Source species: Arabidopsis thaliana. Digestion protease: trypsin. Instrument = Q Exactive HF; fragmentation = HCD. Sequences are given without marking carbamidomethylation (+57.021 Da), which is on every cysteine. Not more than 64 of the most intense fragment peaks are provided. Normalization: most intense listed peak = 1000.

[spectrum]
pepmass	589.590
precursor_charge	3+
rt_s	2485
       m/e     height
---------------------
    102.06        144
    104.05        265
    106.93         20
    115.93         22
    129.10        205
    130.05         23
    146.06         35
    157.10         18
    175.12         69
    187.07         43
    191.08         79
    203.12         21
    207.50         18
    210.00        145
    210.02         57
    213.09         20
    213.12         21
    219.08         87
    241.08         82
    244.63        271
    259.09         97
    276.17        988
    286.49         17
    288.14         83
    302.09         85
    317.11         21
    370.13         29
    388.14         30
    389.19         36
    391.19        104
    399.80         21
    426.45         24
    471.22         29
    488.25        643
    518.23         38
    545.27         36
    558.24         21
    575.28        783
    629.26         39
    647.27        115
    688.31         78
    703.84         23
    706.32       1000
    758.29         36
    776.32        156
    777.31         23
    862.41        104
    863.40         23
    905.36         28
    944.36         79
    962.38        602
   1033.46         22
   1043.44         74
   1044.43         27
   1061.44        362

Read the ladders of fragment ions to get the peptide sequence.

The neutral mass calculated from the precursor m/z 589.590 and charge 3+ is 1765.748 Da.

y series, reading in from the C-terminus, initial value water plus a proton (19.018):
y1 175.12: +156.10 = R
y2 276.17: +101.05 = T
y3 391.19: +115.02 = D
y4 488.25: +97.06 = P
y5 575.28: +87.03 = S
y6 706.32: +131.04 = M
y? 862.41: +156.09 = a mass that would fit R, or G + V
The gap from the last y ion to the whole peptide (MH+) is 904.35, which corresponds to an unread stretch

b ladder, starting at 1.007 for a proton, read from the N-terminus:
b? 389.19: +388.18 = an unread stretch
b? 518.23: +129.04 = E
b? 647.27: +129.04 = E
b? 776.32: +129.05 = E
b? 905.36: +129.04 = E
b? 962.38: +57.02 = G
b? 1061.44: +99.06 = V

Reading, N- to C-terminus: [gap 388.18]EEEEGVMSPDTR (unresolved stretches are given as masses).

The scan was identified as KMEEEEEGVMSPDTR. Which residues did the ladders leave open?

388.18 Da is KME, whose residues add up to 388.178.
Peptide mass: 1765.750 Da (calculated).

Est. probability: 0.99
Interpreted peaks: 175.12 [y1]; 276.17 [y2]; 391.19 [y3]; 488.25 [y4]; 244.63 [y4++]; 575.28 [y5]; 288.14 [y5++]; 706.32 [y6]; 862.41 [y8]; 389.19 [b3]; 518.23 [b4]; 647.27 [b5]; 776.32 [b6]; 905.36 [b7]; 962.38 [b8]; 1061.44 [b9]; 471.22 [y4-NH3]; 558.24 [y5-NH3]; 688.31 [y6-H2O]; 629.26 [b5-H2O]; 944.36 [b8-H2O]; 1043.44 [b9-H2O]; 1044.43 [b9-NH3]; 129.10 [int. GV-CO]; 157.10 [int. GV]; 187.07 [int. EG]; 191.08 [int. MS-CO]; 213.09 [int. PD]; 219.08 [int. MS]; 241.08 [int. EE-H2O]; 259.09 [int. EE]; 388.14 [int. EEE]; 102.06 [imm E]; 104.05 [imm M]